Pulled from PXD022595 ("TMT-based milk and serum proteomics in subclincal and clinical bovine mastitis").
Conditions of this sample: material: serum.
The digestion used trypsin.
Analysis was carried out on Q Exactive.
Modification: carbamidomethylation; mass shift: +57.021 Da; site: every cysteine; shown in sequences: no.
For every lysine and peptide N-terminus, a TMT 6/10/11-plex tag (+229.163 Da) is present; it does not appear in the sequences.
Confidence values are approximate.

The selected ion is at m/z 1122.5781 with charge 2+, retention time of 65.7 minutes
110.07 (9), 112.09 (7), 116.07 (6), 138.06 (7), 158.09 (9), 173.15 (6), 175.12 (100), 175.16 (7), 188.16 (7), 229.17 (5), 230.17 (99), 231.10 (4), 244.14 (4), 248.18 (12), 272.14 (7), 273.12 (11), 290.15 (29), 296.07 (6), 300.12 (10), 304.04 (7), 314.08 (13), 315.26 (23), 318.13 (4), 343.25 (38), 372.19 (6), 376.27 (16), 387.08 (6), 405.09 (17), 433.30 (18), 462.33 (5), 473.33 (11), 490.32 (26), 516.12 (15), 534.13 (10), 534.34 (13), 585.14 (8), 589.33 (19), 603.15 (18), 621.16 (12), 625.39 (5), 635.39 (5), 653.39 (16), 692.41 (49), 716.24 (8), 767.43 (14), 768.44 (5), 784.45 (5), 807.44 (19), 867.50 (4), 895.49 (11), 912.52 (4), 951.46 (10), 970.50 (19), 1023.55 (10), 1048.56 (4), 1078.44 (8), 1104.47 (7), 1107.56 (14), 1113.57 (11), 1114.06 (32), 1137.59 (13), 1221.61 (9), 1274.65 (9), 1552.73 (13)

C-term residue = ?
Lysine (K)

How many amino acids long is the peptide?
A total of 15 residues.

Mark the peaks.
230.17 tag ion; 692.41 y5; 343.25 b1; 1114.06 precursor-NH3++; 490.32 b2; 315.26 a1; 807.44 y6; 970.50 y7; 433.30 y2; 376.27 y1; 653.39 b3; 1107.56 y8; 767.43 b4; 1552.73 b10; 534.34 y3; 1137.59 b7; 895.49 b5; 1113.57 precursor-H2O++; 1023.55 b6; 951.46 y14++; 1221.61 y9; 110.07 H immonium; 1274.65 b8; 462.33 a2; 625.39 a3; 635.39 y4; 867.50 a5

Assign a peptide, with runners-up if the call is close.
1) IFYNQQNHYDGTTGK, very high

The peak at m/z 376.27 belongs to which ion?
At m/z 376.27: y1, corresponding to the last residue (K), charge 1+.